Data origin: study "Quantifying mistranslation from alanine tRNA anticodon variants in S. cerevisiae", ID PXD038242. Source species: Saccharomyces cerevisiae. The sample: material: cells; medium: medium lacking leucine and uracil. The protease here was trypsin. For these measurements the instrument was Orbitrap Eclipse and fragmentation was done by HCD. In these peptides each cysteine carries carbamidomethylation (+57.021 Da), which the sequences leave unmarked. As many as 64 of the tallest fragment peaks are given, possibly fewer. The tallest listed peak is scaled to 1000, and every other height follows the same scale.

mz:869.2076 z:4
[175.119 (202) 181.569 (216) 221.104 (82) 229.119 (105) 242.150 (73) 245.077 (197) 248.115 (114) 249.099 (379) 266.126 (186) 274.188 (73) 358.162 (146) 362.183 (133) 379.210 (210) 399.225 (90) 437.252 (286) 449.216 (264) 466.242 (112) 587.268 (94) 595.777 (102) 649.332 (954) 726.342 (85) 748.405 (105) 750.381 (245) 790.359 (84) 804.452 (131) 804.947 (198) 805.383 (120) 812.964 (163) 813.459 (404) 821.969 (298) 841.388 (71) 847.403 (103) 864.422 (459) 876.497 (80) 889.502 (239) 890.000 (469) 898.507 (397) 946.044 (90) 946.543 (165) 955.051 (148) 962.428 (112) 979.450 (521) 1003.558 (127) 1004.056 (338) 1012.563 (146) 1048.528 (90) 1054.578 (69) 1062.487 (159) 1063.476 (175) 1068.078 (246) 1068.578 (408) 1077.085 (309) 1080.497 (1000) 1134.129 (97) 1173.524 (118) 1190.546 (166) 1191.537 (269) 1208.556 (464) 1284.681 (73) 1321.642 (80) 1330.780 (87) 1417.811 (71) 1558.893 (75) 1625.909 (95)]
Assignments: 175.119 = y1 | 274.188 = y2 | 437.252 = y3 | 649.332 = y5 | 750.381 = y6 | 864.422 = y7 | 979.450 = y8 | 1080.497 = y9 | 1208.556 = y10 | 1321.642 = y11 | 266.126 = b2 | 379.210 = b3 | 466.242 = b4 | 876.497 = b8 | 1625.909 = b14 | 813.459 = b14^2 | 898.507 = b15^2 | 955.051 = b16^2 | 1012.563 = b17^2 | 1077.085 = b18^2 | 847.403 = y7-17 | 962.428 = y8-17 | 1062.487 = y9-18 | 1063.476 = y9-17 | 1190.546 = y10-18 | 1191.537 = y10-17 | 595.777 = y10-18^2 | 248.115 = b2-18 | 249.099 = b2-17 | 362.183 = b3-17 | 449.216 = b4-17 | 748.405 = b13-17^2 | 804.452 = b14-18^2 | 804.947 = b14-17^2 | 889.502 = b15-18^2 | 890.000 = b15-17^2 | 946.044 = b16-18^2 | 946.543 = b16-17^2 | 1003.558 = b17-18^2 | 1004.056 = b17-17^2 | 1068.078 = b18-18^2 | 1068.578 = b18-17^2 | 229.119 = internal LD | 242.150 = internal LQ | 245.077 = internal DE | 358.162 = internal LDE | 399.225 = internal K(+42.01)LD
Best candidate: QHLSPSLIK(+42.01)LHSELK(+42.01)LDELQTDNTPDYVR, probability 0.90
Formula: C153H245N41O51; Calculated monoisotopic mass: 3472.7838 Da; Precursor mass error: +5.0 ppm; Explained intensity: 86%; Bond coverage: 18 of 28; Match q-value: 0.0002; From protein: Threonine dehydratase, mitochondrial (ILV1, P00927); Residues: 37-65; Taxon: Saccharomyces cerevisiae; Precursor neutral mass: 3472.801 Da; Order not fixed by the main ion series: Q1-H2, P5-I8, K9-L14, P25-D26